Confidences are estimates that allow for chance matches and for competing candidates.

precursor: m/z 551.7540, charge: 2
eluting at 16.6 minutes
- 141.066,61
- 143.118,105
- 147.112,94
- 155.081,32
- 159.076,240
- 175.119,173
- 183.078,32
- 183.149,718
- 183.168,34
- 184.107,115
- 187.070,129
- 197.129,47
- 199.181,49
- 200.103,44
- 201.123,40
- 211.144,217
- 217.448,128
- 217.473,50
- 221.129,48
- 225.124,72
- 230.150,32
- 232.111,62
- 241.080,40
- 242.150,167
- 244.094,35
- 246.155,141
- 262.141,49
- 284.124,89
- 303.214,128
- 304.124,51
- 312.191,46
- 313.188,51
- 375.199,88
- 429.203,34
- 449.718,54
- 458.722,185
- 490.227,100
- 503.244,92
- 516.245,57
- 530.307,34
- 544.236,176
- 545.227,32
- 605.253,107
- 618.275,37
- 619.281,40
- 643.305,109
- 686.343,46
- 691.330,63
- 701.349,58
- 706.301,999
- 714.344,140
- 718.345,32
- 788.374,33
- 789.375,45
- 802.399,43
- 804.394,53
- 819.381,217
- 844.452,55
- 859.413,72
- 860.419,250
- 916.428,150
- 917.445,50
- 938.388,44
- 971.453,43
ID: DAPITDDEAR
Certainty: 0.99
Modified residues: none
Formula: C44H71N13O20
Bonds covered: 8 of 9
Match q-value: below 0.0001
Protein match: Protein tyrosine phosphatase receptor type N2 (PTPRN2, F1MDF8)
Location: 293-302
Taxon: Bos taurus
Precursor neutral mass: 1101.493 Da
Marked peaks:
ion	m/z
y1	175.12
y2	246.16
y3	375.20
y4	490.23
y5	605.25
y6	706.30
y7	819.38
y8	916.43
y8^2	458.72
b2	187.07
b3	284.12
y8-H2O^2	449.72
a2	159.08
internal-PIT	312.19

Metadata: Source organism: Bos taurus. The digesting enzyme was trypsin. Acquisition details: instrument Q Exactive HF, fragmentation HCD.